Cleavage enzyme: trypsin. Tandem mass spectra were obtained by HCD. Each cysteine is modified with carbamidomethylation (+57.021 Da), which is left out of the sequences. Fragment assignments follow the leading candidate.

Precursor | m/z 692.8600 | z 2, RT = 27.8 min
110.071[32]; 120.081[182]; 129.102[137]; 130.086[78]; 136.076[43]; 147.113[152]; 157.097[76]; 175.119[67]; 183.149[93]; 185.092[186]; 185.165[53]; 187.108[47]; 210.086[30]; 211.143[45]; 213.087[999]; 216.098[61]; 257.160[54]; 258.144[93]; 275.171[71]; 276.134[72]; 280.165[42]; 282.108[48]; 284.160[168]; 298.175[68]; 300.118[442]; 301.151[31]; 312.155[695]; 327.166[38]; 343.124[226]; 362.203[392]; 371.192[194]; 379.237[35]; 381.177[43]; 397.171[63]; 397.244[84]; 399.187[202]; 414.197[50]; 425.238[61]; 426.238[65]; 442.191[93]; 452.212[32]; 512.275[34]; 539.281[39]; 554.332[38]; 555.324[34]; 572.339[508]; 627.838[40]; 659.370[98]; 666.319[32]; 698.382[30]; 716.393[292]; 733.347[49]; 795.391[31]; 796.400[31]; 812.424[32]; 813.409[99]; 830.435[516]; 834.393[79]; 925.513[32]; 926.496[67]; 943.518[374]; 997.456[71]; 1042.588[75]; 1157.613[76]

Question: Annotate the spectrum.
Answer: y1 = 147.113; y2 = 275.171; y3 = 362.203; y5 = 572.339; y6 = 659.370; y7 = 716.393; y8 = 830.435; y9 = 943.518; y10 = 1042.588; y11 = 1157.613; y12++ = 627.838; b3 = 343.124; b4 = 442.191; y1-H2O = 129.102; y1-NH3 = 130.086; y2-H2O = 257.160; y2-NH3 = 258.144; y5-H2O = 554.332; y7-H2O = 698.382; y8-H2O = 812.424; y8-NH3 = 813.409; y9-H2O = 925.513; y9-NH3 = 926.496; b2-H2O = 210.086; a4 = 414.197; int SP-CO = 157.097; int PI-CO = 183.149; int SP = 185.092; int PI = 211.143; int PD = 213.087; int SQ = 216.098; int SPI-H2O = 280.165; int SPI = 298.175; int PDV = 312.155; int PDVI = 425.238; int PDVIN = 539.281

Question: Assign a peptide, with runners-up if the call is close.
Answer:
  (+43.01)-SPDVINGSPISQK 0.99

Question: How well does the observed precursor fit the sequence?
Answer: A theoretical m/z of 692.8570 puts the error at +4.4 ppm.

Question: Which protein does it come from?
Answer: Complement factor H (CFH, P08603), residues 212 to 224.